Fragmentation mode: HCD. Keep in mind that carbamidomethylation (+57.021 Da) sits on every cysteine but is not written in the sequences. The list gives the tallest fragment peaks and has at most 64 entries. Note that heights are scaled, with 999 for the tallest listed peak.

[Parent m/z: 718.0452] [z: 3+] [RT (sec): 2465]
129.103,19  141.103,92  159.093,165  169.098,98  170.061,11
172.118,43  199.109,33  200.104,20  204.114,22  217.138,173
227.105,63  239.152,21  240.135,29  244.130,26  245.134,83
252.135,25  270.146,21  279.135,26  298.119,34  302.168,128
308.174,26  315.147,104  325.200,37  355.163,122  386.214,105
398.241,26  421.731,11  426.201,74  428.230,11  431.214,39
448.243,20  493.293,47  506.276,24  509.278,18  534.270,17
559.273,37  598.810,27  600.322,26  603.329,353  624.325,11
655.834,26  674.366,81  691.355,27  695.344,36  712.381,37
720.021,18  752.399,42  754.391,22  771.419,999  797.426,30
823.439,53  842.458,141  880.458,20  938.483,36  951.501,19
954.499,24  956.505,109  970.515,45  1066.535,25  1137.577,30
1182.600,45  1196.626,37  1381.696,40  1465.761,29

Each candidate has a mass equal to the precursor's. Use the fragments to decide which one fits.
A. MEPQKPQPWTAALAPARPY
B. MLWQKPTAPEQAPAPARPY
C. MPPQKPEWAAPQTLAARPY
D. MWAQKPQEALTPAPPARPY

B = MLWQKPTAPEQAPAPARPY. The number of matched b and y ions is 5 for A, 23 for B, 2 for C and 9 for D.

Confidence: 0.99
Peak labels: 141.10 (int AP-CO), 159.09 (immonium W), 169.10 (int AP), 199.11 (int PT), 200.10 (int QA), 217.14 (a2), 227.11 (int PE), 240.14 (int APA), 245.13 (b2), 252.14 (int PTA-H2O), 270.15 (int PTA), 279.14 (y2), 302.17 (y5^2), 315.15 (int WQ), 325.20 (int PAR), 355.16 (int PEQ), 386.21 (y7^2), 398.24 (int KPTA), 421.73 (y8^2), 426.20 (int APEQ), 428.23 (int LWQ), 431.21 (b3), 493.29 (int PAPAR), 506.28 (y4), 559.27 (b4), 598.81 (y11^2), 603.33 (y5), 655.83 (b11^2), 674.37 (y6), 691.36 (b12^2), 754.39 (y7-NH3), 771.42 (y7), 797.43 (y15^2), 842.46 (y8), 954.50 (y17^2), 956.51 (b8), 970.52 (y9), 1182.60 (b10), 1196.63 (y11), 1381.70 (b12), 1465.76 (y14)